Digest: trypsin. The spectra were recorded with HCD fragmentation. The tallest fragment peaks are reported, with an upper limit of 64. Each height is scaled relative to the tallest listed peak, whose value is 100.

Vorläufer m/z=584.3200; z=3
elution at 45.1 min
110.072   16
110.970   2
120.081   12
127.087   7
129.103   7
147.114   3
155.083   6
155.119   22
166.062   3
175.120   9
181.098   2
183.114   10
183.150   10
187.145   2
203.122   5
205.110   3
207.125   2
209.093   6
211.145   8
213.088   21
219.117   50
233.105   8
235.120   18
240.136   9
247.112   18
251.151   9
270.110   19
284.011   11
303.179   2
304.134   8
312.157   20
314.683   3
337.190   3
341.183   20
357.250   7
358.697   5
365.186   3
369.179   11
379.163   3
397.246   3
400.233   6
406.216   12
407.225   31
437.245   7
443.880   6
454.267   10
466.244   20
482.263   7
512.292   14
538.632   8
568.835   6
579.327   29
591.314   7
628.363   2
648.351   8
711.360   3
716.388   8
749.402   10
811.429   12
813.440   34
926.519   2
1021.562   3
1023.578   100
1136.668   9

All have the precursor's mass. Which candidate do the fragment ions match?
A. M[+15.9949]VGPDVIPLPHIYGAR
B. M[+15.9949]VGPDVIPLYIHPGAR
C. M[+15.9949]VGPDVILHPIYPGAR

Best fit: A

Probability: 99%
Fragment annotation: {"Imm-H": 110.07, "internal-GP-CO": 127.09, "internal-GP": 155.08, "y1": 175.12, "b2-CH4SO": 183.11, "internal-IP-CO": 183.15, "internal-PH-CO": 207.13, "internal-IP": 211.15, "internal-PD": 213.09, "a2": 219.12, "internal-PH": 235.12, "b3-CH4SO": 240.14, "b2": 247.11, "internal-HI": 251.15, "internal-GPD": 270.11, "y3": 303.18, "b3": 304.13, "internal-PDV": 312.16, "b4-CH4SO": 337.19, "y6(2+)": 358.70, "internal-VGPD": 369.18, "y7(2+)": 407.23, "y4": 466.24, "y9(2+)": 512.29, "y10(2+)": 568.84, "y5": 579.33, "y6": 716.39, "y7": 813.44, "y8": 926.52, "y9": 1023.58, "y10": 1136.67}